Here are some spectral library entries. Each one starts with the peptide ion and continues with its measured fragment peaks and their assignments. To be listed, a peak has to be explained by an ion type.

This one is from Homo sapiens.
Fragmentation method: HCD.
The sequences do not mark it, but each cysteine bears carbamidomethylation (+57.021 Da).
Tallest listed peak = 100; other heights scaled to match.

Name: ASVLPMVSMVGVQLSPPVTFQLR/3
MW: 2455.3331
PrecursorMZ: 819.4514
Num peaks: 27
120.081 5 imm F
129.102 5 VG-28 internal
157.097 4 VG internal
175.118 4 y1
229.101 7 PM internal
240.134 45 b3-18
258.144 25 b3
285.154 4 GVQ internal
328.167 8 PMV internal
329.178 4 QLS internal
343.234 8 a4
371.227 10 b4
430.749 7 y7^2
479.278 58 y8^2
546.239 6 PMVSM internal
563.324 5 y4
645.309 8 PMVSMV internal
664.375 8 y5
698.388 4 b7
763.439 5 y6
860.496 25 y7
940.526 4 y8-17
957.549 100 y8
1044.579 46 y9
1072.549 5 b11
1157.666 15 y10
1441.816 7 y13
Probability: 0.99

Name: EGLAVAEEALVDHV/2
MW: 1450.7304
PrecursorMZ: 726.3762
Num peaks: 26
143.118 24 GL-28 internal
169.061 24 b2-18
171.113 26 GL internal
185.129 18 LA internal
187.071 69 b2
242.150 18 GLA internal
253.093 30 DH internal
255.145 84 y2
282.145 70 b3-18
300.155 100 b3
330.130 22 AEE internal
343.197 18 a4
352.162 30 y3-18
353.182 59 b4-18
370.172 79 y3
371.192 53 b4
401.167 29 AEEA internal
469.237 40 y4
582.323 23 y5
653.361 31 y6
782.407 23 y7
911.448 25 y8
964.474 19 y9-18
982.484 75 y9
1081.550 32 y10
1152.592 20 y11
Probability: 0.99

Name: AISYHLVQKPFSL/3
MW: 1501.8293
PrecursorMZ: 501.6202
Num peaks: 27
110.072 5 imm H
132.103 2 y1
157.134 82 a2
185.129 19 b2
185.165 3 LV-28 internal
201.124 2 y2-18
213.161 3 LV internal
217.135 2 PF-28 internal
219.137 3 y2
245.129 3 PF internal
251.151 2 HL internal
370.153 3 SYH-18 internal
388.163 15 SYH internal
460.258 2 KPFS internal
463.257 9 y4
495.617 4 parent-18^3
534.816 21 y9^2
591.354 6 y5
616.349 4 y10^2
650.858 4 y11-18^2
659.864 100 y11^2
701.403 2 y6-18
702.391 3 y6-17
716.407 8 y12^2
719.411 7 y6
818.481 10 y7
931.567 8 y8
Probability: 0.99

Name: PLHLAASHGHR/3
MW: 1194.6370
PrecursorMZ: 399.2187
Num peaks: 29
110.072 100 imm H
157.134 6 LA-28 internal
175.119 51 y1
183.149 59 a2
185.128 11 LA internal
195.089 10 HG internal
211.144 10 b2
223.155 47 LH-28 internal
251.150 75 LH internal
253.633 22 y4^2
297.150 9 y5^2
312.179 10 y2
322.189 5 HLA internal
329.174 20 y9^3
332.667 13 y6^2
348.204 12 b3
364.234 8 LHL internal
368.186 18 y7^2
369.199 58 y3
393.225 8 HLAA internal
424.728 18 y8^2
493.258 18 y9^2
506.258 19 y4
593.288 22 y5
664.327 31 y6
717.354 7 y7-18
718.343 5 y7-17
735.365 76 y7
848.449 35 y8
Probability: 0.99

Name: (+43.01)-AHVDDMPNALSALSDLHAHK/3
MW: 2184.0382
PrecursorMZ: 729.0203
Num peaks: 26
129.102 14 y1-18
147.113 13 y1
209.103 14 HA internal
212.103 49 PN internal
252.109 38 b2
266.161 12 y2-18
283.140 16 PNA internal
284.171 16 y2
322.187 19 LHA internal
351.178 16 b3
355.208 11 y3
405.165 11 b7^2
462.186 16 b8^2
492.267 21 y4
497.706 17 b9^2
581.231 62 b5
605.351 18 y5
684.277 21 a6
712.271 100 b6
720.378 11 y6
807.411 30 y7
920.497 20 y8
923.368 37 b8
991.529 15 y9
994.404 30 b9
1078.564 42 y10
Probability: 0.99